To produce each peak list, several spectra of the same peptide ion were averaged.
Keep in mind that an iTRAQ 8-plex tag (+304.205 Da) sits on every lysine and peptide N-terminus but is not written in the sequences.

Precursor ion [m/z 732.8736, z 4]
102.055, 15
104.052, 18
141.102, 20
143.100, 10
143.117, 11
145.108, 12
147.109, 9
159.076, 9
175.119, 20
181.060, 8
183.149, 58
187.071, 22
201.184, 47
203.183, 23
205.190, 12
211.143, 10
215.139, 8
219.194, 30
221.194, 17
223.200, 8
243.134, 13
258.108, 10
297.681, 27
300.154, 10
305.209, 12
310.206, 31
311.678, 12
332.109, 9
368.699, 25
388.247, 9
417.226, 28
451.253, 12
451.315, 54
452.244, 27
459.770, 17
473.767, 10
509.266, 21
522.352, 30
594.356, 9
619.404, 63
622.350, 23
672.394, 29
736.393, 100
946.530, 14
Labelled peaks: 451.32: y1, 522.35: y2, 619.40: y3, 310.21: y3^2, 452.24: b1, 509.27: b2, 622.35: b3, 736.39: b4, 946.53: b6, 672.39: b4-CH4SO, 594.36: a3, 159.08: internal SA, 183.15: internal PI-CO, 187.07: internal GE, 211.14: internal PI, 215.14: internal EL-CO, 243.13: internal EL, 258.11: internal AGE, 300.15: internal GEL, 102.06: immonium E, 104.05: immonium M, 305.21: whole tag
Ranking:
- M[+15.9949]GINPIMMSAGELESGNAGEPAK (0.90)
Formula: C109[13C]14H206N32[15N]2O41S3 | Calculated monoisotopic mass: 2927.4652 Da | Cleavages seen: 8 of 22 | Protein's organism: Arabidopsis thaliana

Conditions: The sample comes from Arabidopsis thaliana. The fragmentation method was HCD.